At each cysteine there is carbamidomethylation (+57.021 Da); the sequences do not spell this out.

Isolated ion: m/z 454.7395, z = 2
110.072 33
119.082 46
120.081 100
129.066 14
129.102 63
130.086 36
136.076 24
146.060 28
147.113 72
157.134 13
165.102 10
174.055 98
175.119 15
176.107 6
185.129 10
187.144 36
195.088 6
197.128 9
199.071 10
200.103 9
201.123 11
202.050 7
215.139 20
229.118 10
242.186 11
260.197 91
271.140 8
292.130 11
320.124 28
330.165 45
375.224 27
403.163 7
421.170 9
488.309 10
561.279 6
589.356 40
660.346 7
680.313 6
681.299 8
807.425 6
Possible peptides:
  TW(diox)TLDLK (highly likely)
Chemical formula: C41H65N9O14 | Calculated mass: 907.4651 Da | Error: -0.7 ppm | Share of listed intensity explained: 45% | Residues whose order the peaks leave open: none
Peak identities: [(129.102, "y1-H2O+"), (130.086, "y1-NH3+"), (147.113, "y1+"), (242.186, "y2-H2O+"), (260.197, "y2+"), (292.130, "a2+"), (320.124, "b2+"), (330.165, "int TLD"), (375.224, "y3+"), (403.163, "b3-H2O+"), (421.170, "b3+"), (488.309, "y4+"), (589.356, "y5+"), (807.425, "y6+")]

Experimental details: Organisms in this study: Spodoptera frugiperda and Trichoplusia ni. Sample conditions: strain: Sf21; material: cells; extract: tryptic peptides, high pH reversed-phase prefractionated; method: MaxQuant Andromeda peak list, HCD FTMS. The proteins had been digested by trypsin. Processing: isotope clusters collapsed and converted to charge 1; other peaks left as measured.